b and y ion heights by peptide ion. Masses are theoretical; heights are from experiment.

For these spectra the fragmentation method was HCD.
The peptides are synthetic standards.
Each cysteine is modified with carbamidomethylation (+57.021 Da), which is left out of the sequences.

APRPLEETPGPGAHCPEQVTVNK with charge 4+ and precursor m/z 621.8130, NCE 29
147.113:0.08 [y(1)]
169.097:0.02 [b(2)]
261.156:0.18 [y(2)]
268.171:0.01 [b(5)^2+]
325.198:0.06 [b(3)]
332.692:0.08 [b(6)^2+]
360.224:0.05 [y(3)]
397.214:0.17 [b(7)^2+]
447.738:0.25 [b(8)^2+]
457.751:0.08 [y(8)^2+]
461.272:0.10 [y(4)]
479.570:0.10 [y(13)^3+]
530.928:0.63 [y(15)^3+]
535.335:0.10 [b(5)]
537.766:0.04 [y(9)^2+]
560.340:0.05 [y(5)]
564.611:0.04 [y(16)^3+]
606.296:0.04 [y(10)^2+]
641.814:0.03 [y(11)^2+]
664.378:0.27 [b(6)]
670.325:0.04 [y(12)^2+]
688.399:0.04 [y(6)]
718.851:0.37 [y(13)^2+]
747.362:0.34 [y(14)^2+]
793.420:0.50 [b(7)]
795.888:1.00 [y(15)^2+]
805.069:0.01 [y(22)^3+]
817.441:0.01 [y(7)]
846.412:0.09 [y(16)^2+]
894.468:0.42 [b(8)]
910.933:0.02 [y(17)^2+]
914.494:0.16 [y(8)]
1048.542:0.02 [b(10)]
1074.525:0.04 [y(9)]
1211.584:0.02 [y(10)]

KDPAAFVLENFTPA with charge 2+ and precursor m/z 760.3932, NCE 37
187.108:1.00 [y(2)]
244.129:0.08 [b(2)]
288.155:0.07 [y(3)]
483.256:0.07 [b(5)]
486.263:0.09 [b(9)^2+]
630.325:0.06 [b(6)]
729.393:0.15 [b(7)]
842.477:0.07 [b(8)]
971.520:0.07 [b(9)]
1085.563:0.07 [b(10)]
1232.631:0.03 [b(11)]

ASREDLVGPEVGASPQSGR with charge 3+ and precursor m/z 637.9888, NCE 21
175.119:0.05 [y(1)]
272.646:0.14 [y(5)^2+]
316.162:0.07 [y(6)^2+]
380.191:0.05 [y(8)^2+]
429.725:0.13 [y(9)^2+]
527.762:0.56 [b(10)^2+]
542.773:0.28 [y(11)^2+]
544.284:0.50 [y(5)]
571.283:0.41 [y(12)^2+]
577.296:0.58 [b(11)^2+]
605.807:0.32 [b(12)^2+]
620.818:0.08 [y(13)^2+]
631.316:0.50 [y(6)]
641.325:0.25 [b(13)^2+]
672.331:0.08 [b(6)]
684.841:0.17 [b(14)^2+]
702.353:0.32 [y(7)]
759.374:1.00 [y(8)]
771.400:0.50 [b(7)]
828.421:0.33 [b(8)]
858.443:0.17 [y(9)]
987.485:0.07 [y(10)]
1054.516:0.22 [b(10)]
1153.585:0.05 [b(11)]

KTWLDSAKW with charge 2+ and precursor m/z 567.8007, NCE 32
205.097:0.84 [y(1)]
230.150:0.32 [b(2)]
333.192:0.61 [y(2)]
404.229:0.11 [y(3)]
416.229:0.11 [b(3)]
491.261:0.30 [y(4)]
529.313:0.20 [b(4)]
606.288:0.47 [y(5)]
644.340:0.36 [b(5)]
719.372:0.50 [y(6)]
731.372:0.16 [b(6)]
802.409:1.00 [b(7)]
905.452:0.86 [y(7)]
930.504:0.63 [b(8)]
1006.499:0.82 [y(8)]

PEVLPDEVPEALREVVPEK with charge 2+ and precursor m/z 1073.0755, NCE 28
147.113:0.02 [y(1)]
227.103:0.26 [b(2)]
276.155:0.02 [y(2)]
326.171:0.64 [b(3)]
373.208:1.00 [y(3)]
439.255:0.52 [b(4)]
472.277:0.08 [y(4)]
536.308:0.02 [b(5)]
571.345:0.03 [y(5)]
651.335:0.08 [b(6)]
700.388:0.02 [y(6)]
780.377:0.12 [b(7)]
837.441:0.06 [b(15)^2+]
853.952:0.53 [y(15)^2+]
856.489:0.02 [y(7)]
879.446:0.23 [b(8)]
886.975:0.15 [b(16)^2+]
910.494:0.24 [y(16)^2+]
935.501:0.05 [b(17)^2+]
960.028:0.21 [y(17)^2+]
1000.023:0.12 [b(18)^2+]
1024.549:0.02 [y(18)^2+]
1266.705:0.47 [y(11)]
1365.774:0.09 [y(12)]
1494.816:0.07 [y(13)]
1673.875:0.02 [b(15)]
1706.896:0.29 [y(15)]
1772.943:0.20 [b(16)]

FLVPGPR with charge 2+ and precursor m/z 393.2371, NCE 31
175.119:0.05 [y(1)]
213.627:0.11 [y(4)^2+]
261.160:0.52 [b(2)]
263.161:0.02 [y(5)^2+]
329.193:0.02 [y(3)]
426.246:1.00 [y(4)]
525.314:0.35 [y(5)]
638.398:0.05 [y(6)]

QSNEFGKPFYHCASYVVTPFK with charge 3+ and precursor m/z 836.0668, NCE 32
147.113:0.35 [y(1)]
216.098:0.12 [b(2)]
294.181:0.28 [y(2)]
391.234:1.00 [y(3)]
459.183:0.08 [b(4)]
492.282:0.34 [y(4)]
591.350:0.09 [y(5)]
606.252:0.07 [b(5)]
654.824:0.16 [y(11)^2+]
791.368:0.05 [b(7)]
858.416:0.32 [y(14)^2+]
922.464:0.08 [y(15)^2+]
940.514:0.18 [y(8)]
950.974:0.16 [y(16)^2+]
958.425:0.05 [b(16)^2+]
1011.551:0.17 [y(9)]
1024.509:0.10 [y(17)^2+]
1171.582:0.20 [y(10)]
1189.567:0.05 [y(20)^2+]
1308.641:0.12 [y(11)]
1715.825:0.08 [y(14)]

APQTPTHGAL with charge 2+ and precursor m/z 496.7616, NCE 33
132.102:0.14 [y(1)]
169.097:0.29 [b(2)]
203.139:0.04 [y(2)]
260.160:0.03 [y(3)]
297.156:0.07 [b(3)]
298.164:0.07 [y(6)^2+]
348.687:0.01 [y(7)^2+]
367.185:0.06 [b(7)^2+]
395.696:0.41 [b(8)^2+]
397.219:0.36 [y(4)]
398.203:0.11 [b(4)]
412.717:0.02 [y(8)^2+]
431.214:0.06 [b(9)^2+]
461.243:1.00 [y(9)^2+]
498.267:0.10 [y(5)]
595.320:0.66 [y(6)]
696.367:0.61 [y(7)]
733.363:0.02 [b(7)]
790.384:0.06 [b(8)]
824.426:0.18 [y(8)]
861.421:0.02 [b(9)]
921.479:0.06 [y(9)]